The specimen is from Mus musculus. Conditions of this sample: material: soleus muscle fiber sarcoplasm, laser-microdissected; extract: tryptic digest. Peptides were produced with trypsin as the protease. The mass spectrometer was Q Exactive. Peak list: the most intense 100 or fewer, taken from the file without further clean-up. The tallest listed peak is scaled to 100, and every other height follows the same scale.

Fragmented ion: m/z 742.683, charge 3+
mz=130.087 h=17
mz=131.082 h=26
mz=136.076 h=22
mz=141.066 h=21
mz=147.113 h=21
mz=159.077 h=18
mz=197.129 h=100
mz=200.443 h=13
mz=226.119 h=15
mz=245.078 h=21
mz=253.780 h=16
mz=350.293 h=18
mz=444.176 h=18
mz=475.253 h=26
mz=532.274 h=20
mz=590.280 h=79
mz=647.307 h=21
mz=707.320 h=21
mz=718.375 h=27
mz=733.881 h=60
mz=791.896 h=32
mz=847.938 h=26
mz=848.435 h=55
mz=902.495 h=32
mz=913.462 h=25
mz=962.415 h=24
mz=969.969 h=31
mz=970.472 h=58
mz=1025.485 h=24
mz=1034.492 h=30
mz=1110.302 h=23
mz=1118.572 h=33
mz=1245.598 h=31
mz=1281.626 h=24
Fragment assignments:
147.113,y1+
475.253,y4+
590.280,y5+
718.375,y6+
902.495,y8+
1118.572,y10+
1281.626,y11+
733.881,y12++
847.938,y14++
969.969,y16++
1034.492,y17++
159.077,b2+
130.087,y1-NH3+
1025.485,y17-H2O++
141.066,b2-H2O+
131.082,a2+
245.078,internal ED
444.176,internal DAQE
136.076,Y immonium
970.472,y16++ isotope
Assignment: GTEDELDK[+57.0215]YSEALKDAQEK (0.75); alternatively GTEDELD[+57.0215]KYSEALKDAQEK (0.10)
These differ only in where the modification sits.
Precursor neutral mass: 2225.027 Da